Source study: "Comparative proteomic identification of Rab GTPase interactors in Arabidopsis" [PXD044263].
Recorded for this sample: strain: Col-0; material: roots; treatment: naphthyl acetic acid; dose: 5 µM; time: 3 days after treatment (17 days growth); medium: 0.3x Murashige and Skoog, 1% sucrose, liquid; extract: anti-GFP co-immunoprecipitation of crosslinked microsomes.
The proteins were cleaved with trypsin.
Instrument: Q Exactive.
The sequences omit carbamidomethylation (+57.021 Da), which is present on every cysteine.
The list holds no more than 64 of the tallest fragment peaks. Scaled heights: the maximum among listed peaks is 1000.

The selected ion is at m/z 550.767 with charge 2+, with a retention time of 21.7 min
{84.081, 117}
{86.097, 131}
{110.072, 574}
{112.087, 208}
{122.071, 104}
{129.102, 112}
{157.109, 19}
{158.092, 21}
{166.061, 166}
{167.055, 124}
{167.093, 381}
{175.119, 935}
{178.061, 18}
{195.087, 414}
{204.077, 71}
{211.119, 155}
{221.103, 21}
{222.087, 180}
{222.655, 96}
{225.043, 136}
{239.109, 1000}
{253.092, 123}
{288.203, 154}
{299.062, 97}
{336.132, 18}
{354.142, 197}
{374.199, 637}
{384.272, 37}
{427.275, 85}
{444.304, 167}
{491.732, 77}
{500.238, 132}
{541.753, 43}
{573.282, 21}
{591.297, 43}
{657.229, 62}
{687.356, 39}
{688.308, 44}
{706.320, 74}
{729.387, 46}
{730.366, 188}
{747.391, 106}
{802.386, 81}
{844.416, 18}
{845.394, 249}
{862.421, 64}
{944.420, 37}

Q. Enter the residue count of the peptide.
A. A total of 9 residues.

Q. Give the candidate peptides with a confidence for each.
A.
  THDGMDLRR (secure, 99%)

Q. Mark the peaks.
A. 175.119 (y1), 374.199 (y6^2+), 110.072 (imm(H)), 845.394 (y7-NH3), 112.087 (imm(R-NH3)), 354.142 (b3), 730.366 (y6-NH3), 444.304 (y3), 211.119 (a2), 500.238 (y8^2+), 86.097 (imm(L/I)), 253.092 (int HD), 747.391 (y6), 427.275 (y3-NH3), 491.732 (y8-NH3^2+), 862.421 (y7), 657.229 (b6), 729.387 (y6-H2O), 541.753 (prec-H2O^2+), 221.103 (b2-H2O), 158.092 (y1-NH3), 157.109 (y1-H2O), 844.416 (y7-H2O), 336.132 (b3-H2O)

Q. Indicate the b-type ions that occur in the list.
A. b3 and b6.

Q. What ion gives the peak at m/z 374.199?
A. m/z 374.199 represents y6^2+, namely the last 6 residues (GMDLRR), charge 2+.

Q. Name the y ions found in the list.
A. y1, y3, y6, y7 and y8.